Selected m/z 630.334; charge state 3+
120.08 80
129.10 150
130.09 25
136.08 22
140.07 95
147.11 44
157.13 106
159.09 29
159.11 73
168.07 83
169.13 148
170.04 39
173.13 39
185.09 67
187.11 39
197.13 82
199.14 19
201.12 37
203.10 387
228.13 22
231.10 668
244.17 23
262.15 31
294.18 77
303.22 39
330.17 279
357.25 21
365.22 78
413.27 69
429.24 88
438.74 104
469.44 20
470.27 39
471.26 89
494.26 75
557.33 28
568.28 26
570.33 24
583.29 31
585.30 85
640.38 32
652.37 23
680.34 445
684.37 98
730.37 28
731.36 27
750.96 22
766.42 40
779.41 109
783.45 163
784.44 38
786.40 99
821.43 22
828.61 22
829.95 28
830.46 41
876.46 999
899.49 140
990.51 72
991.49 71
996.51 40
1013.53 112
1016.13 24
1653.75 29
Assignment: TEVVKNN(deam)LNPVWEAFK (low, 50%); alternatively TEVVKN(deam)NLNPVWEAFK (low, 45%)
The site of the modification is ambiguous.
Protein's organism: Homo sapiens | Precursor neutral mass: 1887.980 Da
Explained peaks (top candidate):
mz,ion
120.08,imm(F)
129.10,y1-H2O
130.09,y1-NH3
147.11,y1
159.09,imm(W)
169.13,int PV-CO
197.13,int PV
199.14,int VV
203.10,a2
228.13,int LN
231.10,b2
294.18,y2
330.17,b3
365.22,y3
429.24,b4
438.74,y7++
471.26,int KNN(deam)L
494.26,y4
557.33,b5
583.29,int PVWEA
680.34,y5
779.41,y6
786.40,b7
821.43,y14-NH3++
829.95,y14++
830.46,y14++ M+1
876.46,y7
899.49,b8
990.51,y8
996.51,b9-NH3
1013.53,b9

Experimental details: The sample was taken from Homo sapiens. The protein sample was treated with trypsin for digestion. Frag. method: HCD.